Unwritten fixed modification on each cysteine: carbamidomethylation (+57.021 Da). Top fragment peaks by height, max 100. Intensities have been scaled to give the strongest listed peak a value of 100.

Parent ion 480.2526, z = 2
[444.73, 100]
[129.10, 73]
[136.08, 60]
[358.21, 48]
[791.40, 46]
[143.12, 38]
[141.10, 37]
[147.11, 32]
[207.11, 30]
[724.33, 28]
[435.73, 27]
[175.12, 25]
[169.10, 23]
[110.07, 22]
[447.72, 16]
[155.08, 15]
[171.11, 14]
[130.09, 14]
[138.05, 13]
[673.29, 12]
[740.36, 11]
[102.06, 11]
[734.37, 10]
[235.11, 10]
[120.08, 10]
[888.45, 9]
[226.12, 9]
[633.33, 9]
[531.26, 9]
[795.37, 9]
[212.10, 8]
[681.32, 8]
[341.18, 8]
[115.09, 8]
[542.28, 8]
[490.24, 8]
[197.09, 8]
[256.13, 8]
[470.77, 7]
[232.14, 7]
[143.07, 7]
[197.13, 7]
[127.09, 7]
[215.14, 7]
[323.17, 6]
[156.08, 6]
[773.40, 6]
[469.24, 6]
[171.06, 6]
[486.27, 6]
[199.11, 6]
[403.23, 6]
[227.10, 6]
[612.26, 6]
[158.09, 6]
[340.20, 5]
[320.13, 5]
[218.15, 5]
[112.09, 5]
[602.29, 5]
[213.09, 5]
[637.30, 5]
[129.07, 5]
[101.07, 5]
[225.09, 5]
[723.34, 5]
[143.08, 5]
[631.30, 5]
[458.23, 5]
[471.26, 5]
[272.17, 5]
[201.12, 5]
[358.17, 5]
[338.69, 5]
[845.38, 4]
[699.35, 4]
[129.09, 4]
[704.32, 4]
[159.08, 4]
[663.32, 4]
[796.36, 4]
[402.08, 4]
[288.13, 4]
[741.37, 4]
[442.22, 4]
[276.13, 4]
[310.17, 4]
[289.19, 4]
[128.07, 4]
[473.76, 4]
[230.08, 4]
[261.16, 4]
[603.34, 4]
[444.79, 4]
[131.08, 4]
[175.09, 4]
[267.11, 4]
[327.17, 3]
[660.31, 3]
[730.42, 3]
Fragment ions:
y1 +K	147.11
y2 +N	261.16
y3 +P	358.21
y4 +Q	486.27
y5 +F	633.33
y7 +GT	791.40
y8 +P	888.45
y8++	444.73
b2 +AP	169.10
b3 +G	226.12
b4 +T	327.17
b6 +FQ	602.29
y1-H2O	129.10
y1-NH3	130.09
y3-H2O	340.20
y3-NH3	341.18
y4-NH3	469.24
y7-H2O	773.40
y8-H2O++	435.73
b8-NH3	796.36
a2	141.10
int. PGT	256.13
int. PGTFQ	531.26
imm(Q)	101.07
imm(F)	120.08
Match: APGTFQPNK [near certain, 99%]
Modified residues: none | Elemental formula: C43H66N12O13 | Calculated monoisotopic mass: 958.4872 Da | Precursor error: +3.6 ppm | Share of listed intensity explained: 45% | Bond coverage: 8 of 8 | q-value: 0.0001

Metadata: Sample species: Marchantia polymorpha. The proteins had been digested by trypsin. The peptide ions were fragmented by HCD; the mass spectrometer was Q Exactive Plus.